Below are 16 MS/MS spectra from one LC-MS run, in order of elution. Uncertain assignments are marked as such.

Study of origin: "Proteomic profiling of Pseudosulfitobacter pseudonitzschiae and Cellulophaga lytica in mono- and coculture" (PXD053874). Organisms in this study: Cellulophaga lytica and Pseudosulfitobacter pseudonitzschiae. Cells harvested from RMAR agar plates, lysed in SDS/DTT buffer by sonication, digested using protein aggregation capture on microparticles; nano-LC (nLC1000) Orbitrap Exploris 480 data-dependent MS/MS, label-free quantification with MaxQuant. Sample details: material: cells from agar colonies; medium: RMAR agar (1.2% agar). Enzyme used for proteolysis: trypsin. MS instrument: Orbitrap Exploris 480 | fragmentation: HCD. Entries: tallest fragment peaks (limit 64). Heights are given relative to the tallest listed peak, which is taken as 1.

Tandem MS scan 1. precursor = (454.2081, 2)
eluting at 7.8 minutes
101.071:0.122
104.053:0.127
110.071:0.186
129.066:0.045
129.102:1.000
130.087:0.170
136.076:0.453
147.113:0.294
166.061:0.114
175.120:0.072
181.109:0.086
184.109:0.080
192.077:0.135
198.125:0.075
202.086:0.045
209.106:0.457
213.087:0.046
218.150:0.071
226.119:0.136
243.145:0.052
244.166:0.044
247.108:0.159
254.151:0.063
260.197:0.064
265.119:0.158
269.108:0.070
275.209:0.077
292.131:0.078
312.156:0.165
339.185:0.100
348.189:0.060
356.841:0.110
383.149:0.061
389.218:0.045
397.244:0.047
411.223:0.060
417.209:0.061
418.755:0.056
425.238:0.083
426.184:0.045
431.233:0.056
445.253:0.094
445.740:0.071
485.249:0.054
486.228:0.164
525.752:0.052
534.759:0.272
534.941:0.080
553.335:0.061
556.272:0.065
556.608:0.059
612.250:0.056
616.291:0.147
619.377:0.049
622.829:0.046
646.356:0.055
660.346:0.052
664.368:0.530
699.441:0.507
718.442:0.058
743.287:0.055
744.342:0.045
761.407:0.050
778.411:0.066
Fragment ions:
m/z 147.113: y1+
m/z 348.189: y3+
m/z 485.249: y4+
m/z 616.291: y5+
m/z 744.342: y6+
m/z 292.131: b2+
m/z 129.102: y1-H2O+
m/z 130.087: y1-NH3+
m/z 243.145: y2-H2O+
m/z 101.071: immonium Q
m/z 104.053: immonium M
m/z 110.071: immonium H
m/z 136.076: immonium Y
Peptide matches:
  YQMHSNK, 0.90
Chemical formula: C38H58N12O12S
From protein: Elongation factor G (fusA, F0REZ0)
Neutral mass: 906.402 Da

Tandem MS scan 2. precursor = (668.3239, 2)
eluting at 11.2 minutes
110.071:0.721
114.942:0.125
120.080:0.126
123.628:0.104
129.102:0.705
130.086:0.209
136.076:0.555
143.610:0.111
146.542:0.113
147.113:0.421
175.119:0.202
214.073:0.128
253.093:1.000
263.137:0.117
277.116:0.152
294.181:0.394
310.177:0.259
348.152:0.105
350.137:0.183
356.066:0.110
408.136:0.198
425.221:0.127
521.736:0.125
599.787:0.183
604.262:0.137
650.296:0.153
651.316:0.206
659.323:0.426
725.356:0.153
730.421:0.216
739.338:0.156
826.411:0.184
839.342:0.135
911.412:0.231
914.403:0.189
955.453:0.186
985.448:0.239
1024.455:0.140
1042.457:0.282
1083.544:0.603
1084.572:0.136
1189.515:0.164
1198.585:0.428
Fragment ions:
m/z 147.113: y1+
m/z 294.181: y2+
m/z 425.221: y3+
m/z 725.356: y6+
m/z 826.411: y7+
m/z 955.453: y8+
m/z 1083.544: y9+
m/z 1198.585: y10+
m/z 599.787: y10++
m/z 253.093: b2+
m/z 739.338: b6+
m/z 911.412: b8+
m/z 1042.457: b9+
m/z 521.736: b9++
m/z 1189.515: b10+
m/z 129.102: y1-H2O+
m/z 130.086: y1-NH3+
m/z 1024.455: b9-H2O+
m/z 659.323: p-H2O++
m/z 110.071: immonium H
m/z 120.080: immonium F
Peptide matches:
  HDKETQATMFK, 0.99
Chemical formula: C57H90N16O19S
From protein: Aspartate--tRNA ligase (aspS, F0RAR2)
Neutral mass: 1334.633 Da

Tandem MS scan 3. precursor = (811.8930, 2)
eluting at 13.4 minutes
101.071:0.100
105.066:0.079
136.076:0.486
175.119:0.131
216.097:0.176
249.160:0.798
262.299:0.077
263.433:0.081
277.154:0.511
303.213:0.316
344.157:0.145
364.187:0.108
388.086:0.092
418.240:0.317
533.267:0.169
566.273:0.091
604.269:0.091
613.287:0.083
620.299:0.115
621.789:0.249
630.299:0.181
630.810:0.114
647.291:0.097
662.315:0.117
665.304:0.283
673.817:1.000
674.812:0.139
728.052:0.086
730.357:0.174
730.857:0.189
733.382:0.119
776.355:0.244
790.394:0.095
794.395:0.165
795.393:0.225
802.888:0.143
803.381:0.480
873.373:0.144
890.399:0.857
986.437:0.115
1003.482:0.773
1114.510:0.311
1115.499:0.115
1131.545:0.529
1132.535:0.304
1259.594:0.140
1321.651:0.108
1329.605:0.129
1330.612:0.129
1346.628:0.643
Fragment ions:
m/z 303.213: y2+
m/z 418.240: y3+
m/z 533.267: y4+
m/z 662.315: y5+
m/z 776.355: y6+
m/z 890.399: y7+
m/z 1003.482: y8+
m/z 1131.545: y9+
m/z 566.273: y9++
m/z 1259.594: y10+
m/z 630.299: y10++
m/z 1346.628: y11+
m/z 673.817: y11++
m/z 730.357: y12++
m/z 277.154: b2+
m/z 364.187: b3+
m/z 620.299: b5+
m/z 733.382: b6+
m/z 873.373: y7-NH3+
m/z 986.437: y8-NH3+
m/z 1114.510: y9-NH3+
m/z 621.789: y10-NH3++
m/z 1329.605: y11-NH3+
m/z 665.304: y11-NH3++
m/z 249.160: a2+
m/z 802.888: p-H2O++
m/z 803.381: p-NH3++
m/z 216.097: int. SQ
m/z 344.157: int. SQQ
m/z 101.071: immonium Q
m/z 136.076: immonium Y
m/z 730.857: y12++ iso1
m/z 1330.612: y11-NH3+ iso1
Peptide matches:
  YLSQQLNNEDDRK, 0.99
Chemical formula: C67H107N21O26
From protein: TonB-dependent receptor plug (Celly_2491, F0RI27)
Neutral mass: 1621.771 Da

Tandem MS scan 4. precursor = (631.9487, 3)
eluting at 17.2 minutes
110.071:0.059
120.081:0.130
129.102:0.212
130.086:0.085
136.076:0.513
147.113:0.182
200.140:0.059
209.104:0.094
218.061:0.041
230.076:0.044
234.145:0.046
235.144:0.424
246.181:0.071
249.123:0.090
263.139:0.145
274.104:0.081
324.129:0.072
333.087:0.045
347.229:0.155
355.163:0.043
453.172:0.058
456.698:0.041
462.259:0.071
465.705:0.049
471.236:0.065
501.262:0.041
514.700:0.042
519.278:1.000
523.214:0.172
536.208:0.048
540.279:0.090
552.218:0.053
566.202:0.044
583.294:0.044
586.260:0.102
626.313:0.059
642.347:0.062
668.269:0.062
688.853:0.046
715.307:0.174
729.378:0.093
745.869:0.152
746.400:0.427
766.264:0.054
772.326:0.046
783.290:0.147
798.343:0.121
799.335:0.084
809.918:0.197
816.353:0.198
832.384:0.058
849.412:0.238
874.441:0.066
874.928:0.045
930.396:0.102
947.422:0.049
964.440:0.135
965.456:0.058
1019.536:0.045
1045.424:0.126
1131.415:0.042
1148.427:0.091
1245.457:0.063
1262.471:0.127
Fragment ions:
m/z 147.113: y1+
m/z 246.181: y2+
m/z 347.229: y3+
m/z 462.259: y4+
m/z 519.278: y5+
m/z 746.400: y7+
m/z 849.412: y8+
m/z 964.440: y9+
m/z 263.139: b2+
m/z 471.236: b4+
m/z 586.260: b5+
m/z 715.307: b6+
m/z 816.353: b7+
m/z 930.396: b8+
m/z 465.705: b8++
m/z 1045.424: b9+
m/z 523.214: b9++
m/z 1148.427: b10+
m/z 1262.471: b11+
m/z 129.102: y1-H2O+
m/z 130.086: y1-NH3+
m/z 501.262: y5-H2O+
m/z 729.378: y7-NH3+
m/z 832.384: y8-NH3+
m/z 947.422: y9-NH3+
m/z 772.326: y14-NH3++
m/z 798.343: b7-H2O+
m/z 456.698: b8-H2O++
m/z 514.700: b9-NH3++
m/z 1131.415: b10-NH3+
m/z 566.202: b10-NH3++
m/z 1245.457: b11-NH3+
m/z 235.144: a2+
m/z 209.104: int. AH
m/z 218.061: int. CN
m/z 230.076: int. ND
m/z 274.104: int. GDT
m/z 324.129: int. AHD
m/z 333.087: int. NDC
m/z 453.172: int. AHDE
m/z 110.071: immonium H
m/z 136.076: immonium Y
Peptide matches:
  YVAHDETNDCNIGDTVK, 0.90
From protein: Small ribosomal subunit protein uS17 (rpsQ, F0RF01)
Neutral mass: 1892.824 Da

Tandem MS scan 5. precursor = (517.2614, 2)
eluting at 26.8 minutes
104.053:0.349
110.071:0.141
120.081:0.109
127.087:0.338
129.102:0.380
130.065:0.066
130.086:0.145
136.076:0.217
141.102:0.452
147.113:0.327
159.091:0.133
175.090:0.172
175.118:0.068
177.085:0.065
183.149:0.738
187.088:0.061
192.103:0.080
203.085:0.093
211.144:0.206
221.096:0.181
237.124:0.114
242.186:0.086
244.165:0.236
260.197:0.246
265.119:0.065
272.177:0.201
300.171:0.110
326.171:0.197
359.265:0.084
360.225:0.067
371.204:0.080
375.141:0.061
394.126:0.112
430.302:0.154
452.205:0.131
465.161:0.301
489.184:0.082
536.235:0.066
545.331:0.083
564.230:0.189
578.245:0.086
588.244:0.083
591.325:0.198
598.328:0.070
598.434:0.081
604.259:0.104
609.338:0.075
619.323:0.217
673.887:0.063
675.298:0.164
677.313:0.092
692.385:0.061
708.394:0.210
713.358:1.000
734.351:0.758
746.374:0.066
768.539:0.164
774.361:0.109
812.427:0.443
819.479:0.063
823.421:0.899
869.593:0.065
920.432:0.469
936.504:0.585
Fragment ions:
m/z 147.113: y1+
m/z 360.225: y3+
m/z 619.323: y5+
m/z 734.351: y6+
m/z 920.432: y7+
m/z 300.171: b2+
m/z 129.102: y1-H2O+
m/z 130.086: y1-NH3+
m/z 452.205: y7-NH3++
m/z 272.177: a2+
m/z 104.053: immonium M
m/z 159.091: immonium W
Peptide matches:
  IWDMQNVK, 0.99
Chemical formula: C46H72N12O13S
From protein: Putative aminopeptidase (Celly_0601, F0RAP3)
Neutral mass: 1032.508 Da

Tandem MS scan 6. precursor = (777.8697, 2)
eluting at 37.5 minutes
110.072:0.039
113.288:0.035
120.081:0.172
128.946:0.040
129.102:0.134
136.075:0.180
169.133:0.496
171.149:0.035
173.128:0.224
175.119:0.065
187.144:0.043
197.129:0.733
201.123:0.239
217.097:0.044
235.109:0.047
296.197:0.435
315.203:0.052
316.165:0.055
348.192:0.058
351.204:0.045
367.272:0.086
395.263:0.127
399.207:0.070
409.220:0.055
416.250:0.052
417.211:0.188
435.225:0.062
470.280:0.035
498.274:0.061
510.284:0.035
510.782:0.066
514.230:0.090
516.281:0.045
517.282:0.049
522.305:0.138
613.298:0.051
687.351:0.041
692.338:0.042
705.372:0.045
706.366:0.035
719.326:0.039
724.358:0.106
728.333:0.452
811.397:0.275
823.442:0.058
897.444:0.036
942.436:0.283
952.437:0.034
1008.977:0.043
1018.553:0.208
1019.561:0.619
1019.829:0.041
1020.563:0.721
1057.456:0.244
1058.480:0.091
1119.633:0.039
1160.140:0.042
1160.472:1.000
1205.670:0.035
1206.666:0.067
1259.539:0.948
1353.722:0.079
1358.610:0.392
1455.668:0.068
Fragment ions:
m/z 175.119: y1+
m/z 409.220: y3+
m/z 522.305: y4+
m/z 724.358: y6+
m/z 811.397: y7+
m/z 942.436: y8+
m/z 1057.456: y9+
m/z 1160.472: y10+
m/z 1259.539: y11+
m/z 1358.610: y12+
m/z 1455.668: y13+
m/z 728.333: y13++
m/z 197.129: b2+
m/z 296.197: b3+
m/z 395.263: b4+
m/z 498.274: b5+
m/z 613.298: b6+
m/z 719.326: y13-H2O++
m/z 169.133: a2+
m/z 367.272: a4+
m/z 470.280: a5+
m/z 217.097: int. FS-H2O
m/z 235.109: int. FS
m/z 348.192: int. IFS
m/z 399.207: int. PVVC
m/z 514.230: int. PVVCD
m/z 120.081: immonium F
Peptide matches:
  VPVVCDMSSDIFSR, 0.90
From protein: Phosphoserine aminotransferase (serC, F0RCS5)
Neutral mass: 1553.725 Da

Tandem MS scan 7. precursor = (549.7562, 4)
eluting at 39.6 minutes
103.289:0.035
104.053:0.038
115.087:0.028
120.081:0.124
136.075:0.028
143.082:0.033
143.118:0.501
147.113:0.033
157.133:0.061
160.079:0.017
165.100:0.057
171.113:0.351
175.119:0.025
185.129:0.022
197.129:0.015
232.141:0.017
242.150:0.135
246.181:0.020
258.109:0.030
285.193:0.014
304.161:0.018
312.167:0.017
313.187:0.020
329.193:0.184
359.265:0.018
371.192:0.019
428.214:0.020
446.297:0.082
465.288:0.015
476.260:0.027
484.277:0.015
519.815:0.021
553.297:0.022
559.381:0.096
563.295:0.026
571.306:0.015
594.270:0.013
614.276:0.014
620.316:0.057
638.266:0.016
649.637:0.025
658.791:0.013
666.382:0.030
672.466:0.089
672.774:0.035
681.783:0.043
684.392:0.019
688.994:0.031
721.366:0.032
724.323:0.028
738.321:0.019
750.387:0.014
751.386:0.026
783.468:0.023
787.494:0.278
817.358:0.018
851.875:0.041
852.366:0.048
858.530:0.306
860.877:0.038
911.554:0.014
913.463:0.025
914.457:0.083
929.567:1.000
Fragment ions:
m/z 175.119: y1+
m/z 232.141: y2+
m/z 329.193: y3+
m/z 165.100: y3++
m/z 476.260: y4+
m/z 563.295: y5+
m/z 620.316: y6+
m/z 721.366: y7+
m/z 594.270: y11++
m/z 688.994: y18+++
m/z 638.266: b10++
m/z 681.783: b11++
m/z 738.321: b12++
m/z 817.358: b14++
m/z 860.877: b15++
m/z 312.167: y3-NH3+
m/z 672.774: b11-H2O++
m/z 851.875: b15-H2O++
m/z 852.366: b15-NH3++
m/z 104.053: immonium M
m/z 120.081: immonium F
m/z 136.075: immonium Y
Peptide matches:
  MTQKEYDLLDSITGSFPGR, carrying a calcium ion in place of two protons (+37.947 Da) at an undetermined site, 0.90
From protein: Polysulphide reductase NrfD (Celly_1858, F0RCI4)
Neutral mass: 2194.996 Da

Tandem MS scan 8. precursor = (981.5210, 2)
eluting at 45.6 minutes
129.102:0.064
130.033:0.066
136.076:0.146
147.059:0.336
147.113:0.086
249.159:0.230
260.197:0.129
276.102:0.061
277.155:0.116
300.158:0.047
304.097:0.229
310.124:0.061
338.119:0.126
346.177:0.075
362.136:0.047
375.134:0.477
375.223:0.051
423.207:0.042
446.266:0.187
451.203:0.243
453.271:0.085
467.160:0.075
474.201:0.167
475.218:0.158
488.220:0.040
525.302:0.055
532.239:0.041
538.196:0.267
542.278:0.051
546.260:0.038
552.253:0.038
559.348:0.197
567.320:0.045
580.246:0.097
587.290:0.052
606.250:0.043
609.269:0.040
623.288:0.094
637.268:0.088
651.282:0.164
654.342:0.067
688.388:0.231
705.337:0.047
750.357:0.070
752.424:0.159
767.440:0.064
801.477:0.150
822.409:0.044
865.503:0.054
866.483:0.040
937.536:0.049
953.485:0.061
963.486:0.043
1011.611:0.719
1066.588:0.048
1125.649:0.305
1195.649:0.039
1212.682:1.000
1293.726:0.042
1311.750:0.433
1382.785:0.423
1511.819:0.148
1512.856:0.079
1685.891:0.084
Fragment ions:
m/z 147.113: y1+
m/z 260.197: y2+
m/z 375.223: y3+
m/z 446.266: y4+
m/z 559.348: y5+
m/z 688.388: y6+
m/z 801.477: y7+
m/z 1011.611: y9+
m/z 1125.649: y10+
m/z 1212.682: y11+
m/z 1311.750: y12+
m/z 1382.785: y13+
m/z 1511.819: y14+
m/z 1685.891: y15+
m/z 277.155: b2+
m/z 451.203: b3+
m/z 580.246: b4+
m/z 651.282: b5+
m/z 750.357: b6+
m/z 129.102: y1-H2O+
m/z 1195.649: y11-NH3+
m/z 1293.726: y12-H2O+
m/z 249.159: a2+
m/z 423.207: a3+
m/z 552.253: a4+
m/z 623.288: a5+
m/z 276.102: int. C[+71.0371]E-CO
m/z 300.158: int. EAV
m/z 304.097: int. C[+71.0371]E
m/z 310.124: int. YC[+71.0371]-CO
m/z 338.119: int. YC[+71.0371]
m/z 375.134: int. C[+71.0371]EA
m/z 453.271: int. PLLE
m/z 467.160: int. YC[+71.0371]E
m/z 474.201: int. C[+71.0371]EAV
m/z 538.196: int. YC[+71.0371]EA
m/z 136.076: immonium Y
Peptide matches:
  IYC[+71.0371]EAVSNPLLEIADIK, 0.90
From protein: Cystathionine gamma-lyase (Celly_3025, F0RCW0)
Neutral mass: 1961.027 Da

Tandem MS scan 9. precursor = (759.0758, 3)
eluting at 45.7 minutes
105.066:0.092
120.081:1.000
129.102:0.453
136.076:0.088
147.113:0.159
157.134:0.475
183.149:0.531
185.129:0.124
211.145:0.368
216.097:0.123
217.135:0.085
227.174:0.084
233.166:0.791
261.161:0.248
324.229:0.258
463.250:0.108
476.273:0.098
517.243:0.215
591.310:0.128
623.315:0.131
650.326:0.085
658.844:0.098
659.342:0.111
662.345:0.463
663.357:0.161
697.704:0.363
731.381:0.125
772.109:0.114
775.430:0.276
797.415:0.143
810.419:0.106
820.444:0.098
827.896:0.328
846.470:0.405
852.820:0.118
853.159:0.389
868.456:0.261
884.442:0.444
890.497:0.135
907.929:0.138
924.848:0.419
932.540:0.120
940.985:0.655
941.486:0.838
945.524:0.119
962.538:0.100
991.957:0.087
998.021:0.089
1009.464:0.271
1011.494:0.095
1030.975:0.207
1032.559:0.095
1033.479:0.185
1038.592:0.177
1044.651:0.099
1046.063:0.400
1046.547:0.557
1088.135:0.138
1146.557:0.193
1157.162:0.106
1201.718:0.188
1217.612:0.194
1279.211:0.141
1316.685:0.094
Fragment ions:
m/z 147.113: y1+
m/z 463.250: y5+
m/z 591.310: y6+
m/z 662.345: y7+
m/z 775.430: y8+
m/z 846.470: y9+
m/z 945.524: y10+
m/z 827.896: y16++
m/z 884.442: y17++
m/z 940.985: y18++
m/z 1046.063: y20++
m/z 697.704: y20+++
m/z 185.129: b2+
m/z 1217.612: b11+
m/z 129.102: y1-H2O+
m/z 157.134: a2+
m/z 216.097: int. GTG
m/z 324.229: int. IPI
m/z 941.486: y18++ iso1
Peptide matches:
  AIPILLNEDTDLVALAQTGTGK plus a sodium ion in place of a proton (+21.982 Da), site not determined, 0.90
From protein: RNA helicase (Celly_0324, F0RHQ0)
Neutral mass: 2274.206 Da

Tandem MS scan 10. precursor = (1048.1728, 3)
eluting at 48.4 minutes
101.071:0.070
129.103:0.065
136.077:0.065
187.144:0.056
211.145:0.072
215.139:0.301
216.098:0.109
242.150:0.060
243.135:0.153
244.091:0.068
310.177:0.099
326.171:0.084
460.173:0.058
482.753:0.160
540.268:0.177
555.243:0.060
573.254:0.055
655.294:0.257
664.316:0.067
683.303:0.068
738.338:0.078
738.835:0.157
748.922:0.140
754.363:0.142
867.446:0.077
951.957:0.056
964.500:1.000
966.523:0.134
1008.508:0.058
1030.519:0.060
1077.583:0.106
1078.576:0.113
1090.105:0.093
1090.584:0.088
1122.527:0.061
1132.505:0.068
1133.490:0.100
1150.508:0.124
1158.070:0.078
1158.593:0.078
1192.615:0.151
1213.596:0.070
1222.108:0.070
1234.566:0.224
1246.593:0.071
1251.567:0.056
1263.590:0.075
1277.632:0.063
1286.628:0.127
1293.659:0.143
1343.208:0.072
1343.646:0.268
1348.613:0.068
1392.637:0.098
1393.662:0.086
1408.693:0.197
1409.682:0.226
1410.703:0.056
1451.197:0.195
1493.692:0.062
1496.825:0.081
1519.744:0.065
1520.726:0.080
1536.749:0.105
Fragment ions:
m/z 310.177: y2+
m/z 540.268: y4+
m/z 655.294: y5+
m/z 754.363: y6+
m/z 867.446: y7+
m/z 964.500: y8+
m/z 482.753: y8++
m/z 1077.583: y9+
m/z 1192.615: y10+
m/z 1293.659: y11+
m/z 1408.693: y12+
m/z 1536.749: y13+
m/z 243.135: b2+
m/z 1150.508: b10+
m/z 1263.590: b11+
m/z 1392.637: b12+
m/z 1493.692: b13+
m/z 129.103: y1-H2O+
m/z 555.243: b5-NH3+
m/z 1132.505: b10-H2O+
m/z 1133.490: b10-NH3+
m/z 215.139: a2+
m/z 211.145: int. IP
m/z 216.098: int. SQ
m/z 242.150: int. LQ
m/z 244.091: int. QD
m/z 326.171: int. DIP
m/z 101.071: immonium Q
m/z 136.077: immonium Y
Peptide matches:
  ELSQNEQDALLETLQDTDIPLVDTEYK with a sodium ion in place of a proton (+21.982 Da) (unlocalised), 0.90
From protein: DUF3575 domain-containing protein (Celly_0556, F0RAJ8)
Neutral mass: 3141.497 Da

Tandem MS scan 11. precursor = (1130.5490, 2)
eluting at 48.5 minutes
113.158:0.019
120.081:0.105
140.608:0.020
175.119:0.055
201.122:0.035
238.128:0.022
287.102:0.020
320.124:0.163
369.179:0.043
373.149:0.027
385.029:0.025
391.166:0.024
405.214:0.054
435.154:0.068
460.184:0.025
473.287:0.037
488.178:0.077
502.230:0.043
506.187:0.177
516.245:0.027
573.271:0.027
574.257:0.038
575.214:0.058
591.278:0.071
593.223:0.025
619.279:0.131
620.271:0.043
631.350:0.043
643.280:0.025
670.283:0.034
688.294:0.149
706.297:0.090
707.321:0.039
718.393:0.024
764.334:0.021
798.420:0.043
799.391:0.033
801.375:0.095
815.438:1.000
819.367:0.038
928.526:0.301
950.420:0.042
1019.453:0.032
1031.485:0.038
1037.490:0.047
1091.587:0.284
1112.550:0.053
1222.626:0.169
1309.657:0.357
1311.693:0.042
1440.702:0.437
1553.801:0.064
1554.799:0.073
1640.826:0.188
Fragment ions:
m/z 175.119: y1+
m/z 473.287: y4+
m/z 631.350: y6+
m/z 718.393: y7+
m/z 815.438: y8+
m/z 928.526: y9+
m/z 1091.587: y10+
m/z 1222.626: y11+
m/z 1309.657: y12+
m/z 1440.702: y13+
m/z 1553.801: y14+
m/z 1640.826: y15+
m/z 391.166: b4+
m/z 506.187: b5+
m/z 619.279: b6+
m/z 706.297: b7+
m/z 950.420: b9+
m/z 798.420: y8-NH3+
m/z 373.149: b4-H2O+
m/z 488.178: b5-H2O+
m/z 688.294: b7-H2O+
m/z 801.375: b8-H2O+
m/z 1019.453: b10-H2O+
m/z 591.278: a6+
m/z 201.122: int. IS
m/z 320.124: int. DFG
m/z 435.154: int. DFGD
m/z 120.081: immonium F
m/z 1554.799: y14+ iso1
Peptide matches:
  ADFGDISIMSMYLPSGTNLAR at M+1, 0.99
Chemical formula: C98H155N25O32S2
From protein: Exodeoxyribonuclease III Xth (Celly_1098, F0RFH9)
Neutral mass: 2259.083 Da (M+1 peak)

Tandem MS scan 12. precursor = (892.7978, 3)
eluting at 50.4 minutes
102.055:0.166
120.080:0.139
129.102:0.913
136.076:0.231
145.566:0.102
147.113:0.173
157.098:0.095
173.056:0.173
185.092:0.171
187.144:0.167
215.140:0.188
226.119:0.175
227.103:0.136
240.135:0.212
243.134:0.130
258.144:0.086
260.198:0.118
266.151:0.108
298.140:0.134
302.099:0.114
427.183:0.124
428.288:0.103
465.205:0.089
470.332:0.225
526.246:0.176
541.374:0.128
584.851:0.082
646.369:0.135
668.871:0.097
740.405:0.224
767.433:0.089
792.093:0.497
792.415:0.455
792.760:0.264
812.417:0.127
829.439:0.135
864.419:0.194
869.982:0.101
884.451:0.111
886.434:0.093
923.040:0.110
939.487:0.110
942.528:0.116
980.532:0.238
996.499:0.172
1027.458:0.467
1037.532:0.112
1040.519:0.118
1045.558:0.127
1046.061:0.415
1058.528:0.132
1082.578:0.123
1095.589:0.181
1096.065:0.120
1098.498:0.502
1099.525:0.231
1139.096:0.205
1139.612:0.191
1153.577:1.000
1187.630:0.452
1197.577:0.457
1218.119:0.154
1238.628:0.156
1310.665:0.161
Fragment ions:
m/z 646.369: y6+
m/z 864.419: y8+
m/z 1027.458: y9+
m/z 1098.498: y10+
m/z 1197.577: y11+
m/z 1310.665: y12+
m/z 1040.519: y19++
m/z 1153.577: y21++
m/z 243.134: b2+
m/z 767.433: b7+
m/z 1238.628: b11+
m/z 740.405: b13++
m/z 996.499: y18-NH3++
m/z 1096.065: y20-H2O++
m/z 215.140: a2+
m/z 298.140: int. PEA
m/z 102.055: immonium E
m/z 136.076: immonium Y
Peptide matches:
  IEKPEAVENIDKIVAYCDGLMVAR, 0.90
From protein: Pyruvate kinase (Celly_1256, F0RGQ5)
Neutral mass: 2675.372 Da

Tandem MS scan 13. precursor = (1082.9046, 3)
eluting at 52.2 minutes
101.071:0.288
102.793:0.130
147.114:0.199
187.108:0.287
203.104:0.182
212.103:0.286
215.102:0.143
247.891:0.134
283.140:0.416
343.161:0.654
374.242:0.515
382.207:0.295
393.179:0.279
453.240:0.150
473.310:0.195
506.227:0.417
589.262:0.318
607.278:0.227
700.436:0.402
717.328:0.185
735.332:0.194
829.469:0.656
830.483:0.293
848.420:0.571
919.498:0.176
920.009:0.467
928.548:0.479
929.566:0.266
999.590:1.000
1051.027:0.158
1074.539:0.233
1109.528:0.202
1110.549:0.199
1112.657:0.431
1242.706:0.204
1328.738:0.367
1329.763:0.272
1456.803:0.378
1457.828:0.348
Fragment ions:
m/z 147.114: y1+
m/z 374.242: y3+
m/z 473.310: y4+
m/z 700.436: y6+
m/z 829.469: y7+
m/z 928.548: y8+
m/z 999.590: y9+
m/z 1112.657: y10+
m/z 1328.738: y12+
m/z 1456.803: y13+
m/z 919.498: y17++
m/z 215.102: b2+
m/z 343.161: b3+
m/z 506.227: b4+
m/z 607.278: b5+
m/z 735.332: b6+
m/z 848.420: b7+
m/z 1109.528: b9+
m/z 589.262: b5-H2O+
m/z 717.328: b6-H2O+
m/z 187.108: a2+
m/z 212.103: int. PN
m/z 283.140: int. APN
m/z 382.207: int. PNAV
m/z 393.179: int. QYT
m/z 101.071: immonium Q
Peptide matches:
  DVQYTQINFIDAPNAVQSEIAVENLVNLK at M+1, 0.85
  DVQYTQINFIDAPN(+0.98)AVQSEIAVENLVNLK, 0.05
Chemical formula: C144H229N37O48
From protein: Processing peptidase (Celly_1022, F0RE89)
Neutral mass: 3245.692 Da (M+1 peak)

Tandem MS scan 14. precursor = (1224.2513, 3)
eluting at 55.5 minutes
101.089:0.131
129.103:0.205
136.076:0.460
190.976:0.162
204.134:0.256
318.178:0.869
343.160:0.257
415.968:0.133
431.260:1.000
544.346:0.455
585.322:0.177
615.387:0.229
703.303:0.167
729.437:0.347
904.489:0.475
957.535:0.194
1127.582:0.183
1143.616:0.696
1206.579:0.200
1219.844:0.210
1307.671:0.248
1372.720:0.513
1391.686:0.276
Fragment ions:
m/z 204.134: y2+
m/z 318.178: y3+
m/z 431.260: y4+
m/z 544.346: y5+
m/z 615.387: y6+
m/z 729.437: y7+
m/z 957.535: y9+
m/z 1143.616: y11+
m/z 1372.720: y13+
m/z 129.103: y1-H2O+
m/z 343.160: int. LND
m/z 136.076: immonium Y
Peptide matches:
  AYNSTTTGTGFADYLDYLNDITQGEDLNAIINGK at M+2, 0.85
Chemical formula: C160H242N40O59
From protein: Peptidase M75, Imelysin (Celly_0119, F0RFZ4)
Neutral mass: 3669.732 Da (M+2 peak)

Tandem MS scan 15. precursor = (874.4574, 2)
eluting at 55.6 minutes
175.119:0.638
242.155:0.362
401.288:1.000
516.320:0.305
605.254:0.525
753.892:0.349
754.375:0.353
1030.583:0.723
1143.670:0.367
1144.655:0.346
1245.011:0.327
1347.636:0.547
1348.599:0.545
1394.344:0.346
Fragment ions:
m/z 175.119: y1+
m/z 401.288: y3+
m/z 516.320: y4+
m/z 1030.583: y9+
m/z 1143.670: y10+
m/z 753.892: y13++
m/z 242.155: b2+
m/z 605.254: b5+
m/z 1347.636: b12+
Peptide matches:
  IQPEDIGQMVVDLIR, carrying a sodium ion in place of a proton (+21.982 Da) at an undetermined site, 0.40
Neutral mass: 1746.900 Da

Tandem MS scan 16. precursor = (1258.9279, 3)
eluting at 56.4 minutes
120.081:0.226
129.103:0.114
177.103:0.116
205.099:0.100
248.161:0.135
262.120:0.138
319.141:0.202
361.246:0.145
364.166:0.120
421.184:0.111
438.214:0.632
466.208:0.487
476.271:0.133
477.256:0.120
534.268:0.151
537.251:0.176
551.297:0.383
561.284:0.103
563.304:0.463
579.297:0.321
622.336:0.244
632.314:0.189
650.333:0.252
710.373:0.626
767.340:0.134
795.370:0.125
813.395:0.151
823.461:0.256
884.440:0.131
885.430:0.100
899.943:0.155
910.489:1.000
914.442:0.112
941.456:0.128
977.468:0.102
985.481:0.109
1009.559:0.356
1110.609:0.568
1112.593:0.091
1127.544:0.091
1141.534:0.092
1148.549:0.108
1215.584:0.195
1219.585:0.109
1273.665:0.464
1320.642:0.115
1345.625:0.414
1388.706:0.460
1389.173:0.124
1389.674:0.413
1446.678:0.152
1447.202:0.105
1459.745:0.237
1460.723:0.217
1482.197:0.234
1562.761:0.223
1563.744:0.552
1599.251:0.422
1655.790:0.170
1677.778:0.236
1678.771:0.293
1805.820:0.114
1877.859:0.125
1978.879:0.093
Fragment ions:
m/z 248.161: y2+
m/z 361.246: y3+
m/z 476.271: y4+
m/z 563.304: y5+
m/z 710.373: y6+
m/z 823.461: y7+
m/z 910.489: y8+
m/z 1009.559: y9+
m/z 1110.609: y10+
m/z 1273.665: y11+
m/z 1388.706: y12+
m/z 1459.745: y13+
m/z 1562.761: y14+
m/z 1677.778: y15+
m/z 1805.820: y16+
m/z 1215.584: y23++
m/z 205.099: b2+
m/z 262.120: b3+
m/z 319.141: b4+
m/z 466.208: b5+
m/z 579.297: b6+
m/z 650.333: b7+
m/z 813.395: b8+
m/z 884.440: b9+
m/z 1127.544: b11+
m/z 1345.625: b13+
m/z 985.481: b20++
m/z 129.103: y1-H2O+
m/z 561.284: b6-H2O+
m/z 632.314: b7-H2O+
m/z 941.456: b19-NH3++
m/z 177.103: a2+
m/z 438.214: a5+
m/z 551.297: a6+
m/z 622.336: a7+
m/z 120.081: immonium F
m/z 1678.771: y15+ iso1
Peptide matches:
  GFGGFIAYADKMSPLGNATAQDCADYTVSLFSDLTK, 0.90
From protein: Enoyl-[acyl-carrier-protein] reductase [NADH] (Celly_3288, F0RF88)
Neutral mass: 3773.762 Da